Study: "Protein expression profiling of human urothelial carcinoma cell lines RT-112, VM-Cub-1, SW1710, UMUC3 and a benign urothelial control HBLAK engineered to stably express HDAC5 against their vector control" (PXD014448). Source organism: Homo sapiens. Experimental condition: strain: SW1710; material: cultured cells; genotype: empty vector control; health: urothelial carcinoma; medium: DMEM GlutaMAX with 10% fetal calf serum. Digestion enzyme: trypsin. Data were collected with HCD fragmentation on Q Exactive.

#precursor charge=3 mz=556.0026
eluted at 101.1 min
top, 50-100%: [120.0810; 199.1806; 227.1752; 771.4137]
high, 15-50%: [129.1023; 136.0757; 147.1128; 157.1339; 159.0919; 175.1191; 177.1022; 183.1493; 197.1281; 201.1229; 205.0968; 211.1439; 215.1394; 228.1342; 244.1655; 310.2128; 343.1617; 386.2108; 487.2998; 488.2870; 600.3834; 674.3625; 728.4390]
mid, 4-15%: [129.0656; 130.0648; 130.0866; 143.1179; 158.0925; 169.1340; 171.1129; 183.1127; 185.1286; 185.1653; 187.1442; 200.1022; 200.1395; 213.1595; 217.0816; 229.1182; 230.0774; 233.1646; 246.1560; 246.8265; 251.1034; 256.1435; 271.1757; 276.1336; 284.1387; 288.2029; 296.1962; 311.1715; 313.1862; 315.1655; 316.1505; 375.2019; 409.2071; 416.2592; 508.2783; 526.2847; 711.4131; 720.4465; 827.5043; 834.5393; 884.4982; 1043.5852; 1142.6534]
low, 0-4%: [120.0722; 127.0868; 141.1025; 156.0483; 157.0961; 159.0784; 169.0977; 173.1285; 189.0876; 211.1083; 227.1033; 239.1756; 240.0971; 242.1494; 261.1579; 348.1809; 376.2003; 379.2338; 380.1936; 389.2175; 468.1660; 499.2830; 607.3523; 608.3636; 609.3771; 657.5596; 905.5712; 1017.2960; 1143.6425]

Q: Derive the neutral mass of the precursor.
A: M = (m/z − 1.00728) × 3 = 1664.986 Da.

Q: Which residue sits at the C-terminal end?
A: Arginine [R].

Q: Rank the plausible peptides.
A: ITVPLVSEVQIAQLR, probability 99%

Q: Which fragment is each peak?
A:
- y1 +R, 175.1191
- y2 +L, 288.2029
- y3 +Q, 416.2592
- y4 +A, 487.2998
- y5 +I, 600.3834
- y6 +Q, 728.4390
- y7 +V, 827.5043
- y9 +SE, 1043.5852
- y10 +V, 1142.6534
- b2 +IT, 215.1394
- y1-NH3, 158.0925
- y2-NH3, 271.1757
- y6-NH3, 711.4131
- b2-H2O, 197.1281
- b3-H2O, 296.1962
- a2, 187.1442
- internal VPL, 310.2128
- internal QIA, 313.1862
- internal VSE, 316.1505
- internal PLVSE, 526.2847